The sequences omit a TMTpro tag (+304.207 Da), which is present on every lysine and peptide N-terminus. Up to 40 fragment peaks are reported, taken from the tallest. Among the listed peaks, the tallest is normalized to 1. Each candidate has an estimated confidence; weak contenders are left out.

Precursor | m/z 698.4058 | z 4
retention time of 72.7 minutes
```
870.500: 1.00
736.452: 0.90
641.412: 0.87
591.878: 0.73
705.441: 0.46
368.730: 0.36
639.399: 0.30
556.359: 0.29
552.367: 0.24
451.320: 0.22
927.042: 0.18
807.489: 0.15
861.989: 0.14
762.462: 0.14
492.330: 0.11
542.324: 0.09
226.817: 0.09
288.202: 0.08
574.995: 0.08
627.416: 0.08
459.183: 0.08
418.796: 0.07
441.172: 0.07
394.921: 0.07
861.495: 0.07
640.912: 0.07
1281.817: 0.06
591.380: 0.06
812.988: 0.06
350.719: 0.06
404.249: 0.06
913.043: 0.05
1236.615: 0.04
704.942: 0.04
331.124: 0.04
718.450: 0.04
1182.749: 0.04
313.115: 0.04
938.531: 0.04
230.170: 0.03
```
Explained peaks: 451.320 y1+ +K, 552.367 y2+ +T, 639.399 y3+ +S, 736.452 y4+ +P, 368.730 y4++, 807.489 y5+ +A, 404.249 y5++, 938.531 y6+ +M, 418.796 b2++ +KV, 492.330 b3++ +F, 556.359 b4++ +Q, 1182.749 b5+ +A, 591.878 b5++, 1281.817 b6+ +V, 641.412 b6++, 705.441 b7++ +Q, 762.462 b8++ +N, 812.988 b9++ +T, 870.500 b10++ +D, 927.042 b11++ +L, 861.495 b10-H2O++, 861.989 b10-NH3++, 313.115 int NTD-H2O, 331.124 int NTD, 459.183 int QNTD
First choice: KVFQAVQNTDLMAPSTK
Reliability: very strong, 99%
Close rivals: none found
Modifications: only the fixed ones; Precursor mass error: +0.3 ppm; Matched intensity: 87%; Bonds covered: 15 of 16; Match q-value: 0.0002; Organism: Bdellovibrio bacteriovorus; Order not shown by the fragments: K1-V2

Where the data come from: This one is from Bdellovibrio bacteriovorus HD100. The proteins underwent trypsin digestion. Tandem mass spectra were obtained on Orbitrap Fusion Lumos.